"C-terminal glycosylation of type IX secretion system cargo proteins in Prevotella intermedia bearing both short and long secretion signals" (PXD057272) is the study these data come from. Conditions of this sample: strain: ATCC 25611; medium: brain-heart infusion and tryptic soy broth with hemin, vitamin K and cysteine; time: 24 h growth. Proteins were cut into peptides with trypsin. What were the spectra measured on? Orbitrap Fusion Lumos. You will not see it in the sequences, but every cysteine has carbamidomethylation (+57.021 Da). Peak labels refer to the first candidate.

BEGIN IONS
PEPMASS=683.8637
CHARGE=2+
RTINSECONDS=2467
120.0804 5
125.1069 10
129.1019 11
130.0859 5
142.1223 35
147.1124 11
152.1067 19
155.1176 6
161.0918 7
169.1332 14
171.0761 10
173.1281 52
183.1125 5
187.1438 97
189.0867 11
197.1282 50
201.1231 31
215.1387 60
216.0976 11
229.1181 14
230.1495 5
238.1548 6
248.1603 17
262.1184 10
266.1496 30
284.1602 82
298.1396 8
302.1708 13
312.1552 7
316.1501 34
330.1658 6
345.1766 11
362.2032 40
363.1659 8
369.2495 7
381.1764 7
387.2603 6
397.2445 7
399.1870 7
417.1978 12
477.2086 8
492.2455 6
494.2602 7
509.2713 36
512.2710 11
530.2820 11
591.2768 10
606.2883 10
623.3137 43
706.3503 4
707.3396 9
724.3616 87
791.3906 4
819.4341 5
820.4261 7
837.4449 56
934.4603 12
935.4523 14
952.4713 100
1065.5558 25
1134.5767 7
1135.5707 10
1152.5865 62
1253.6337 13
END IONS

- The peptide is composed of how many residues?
  Number of residues: 12.

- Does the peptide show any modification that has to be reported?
  Modifications to report: none.

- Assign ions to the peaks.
  y(1) = 147.1124, y(2) = 248.1603, y(3) = 362.2032, y(4) = 509.2713, y(5) = 623.3137, y(6) = 724.3616, y(7) = 837.4449, y(8) = 952.4713, y(9) = 1065.5558, y(10) = 1152.5865, y(11) = 1253.6337, b(2) = 215.1387, b(3) = 302.1708, b(5) = 530.2820, y(1)-H2O = 129.1019, y(1)-NH3 = 130.0859, y(2)-H2O = 230.1495, y(3)-NH3 = 345.1766, y(4)-NH3 = 492.2455, y(5)-NH3 = 606.2883, y(6)-H2O = 706.3503, y(6)-NH3 = 707.3396, y(7)-H2O = 819.4341, y(7)-NH3 = 820.4261, y(8)-H2O = 934.4603, y(8)-NH3 = 935.4523, y(10)-H2O = 1134.5767, y(10)-NH3 = 1135.5707, b(2)-H2O = 197.1282, b(3)-H2O = 284.1602, b(4)-H2O = 397.2445, b(5)-H2O = 512.2710, a(2) = 187.1438, int TS-CO = 161.0918, int TS-H2O = 171.0761, int SL-CO = 173.1281, int SL-H2O = 183.1125, int TS = 189.0867, int SL = 201.1231, int TN = 216.0976, int LD = 229.1181, int NF = 262.1184, int SLD-H2O = 298.1396, int DLT-H2O = 312.1552, int SLD = 316.1501, int DLT = 330.1658, int TNF = 363.1659, int TSLD = 417.1978, int TNFN = 477.2086, Imm-F = 120.0804

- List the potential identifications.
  {"LTSLDLTNFNTK": "near certain"}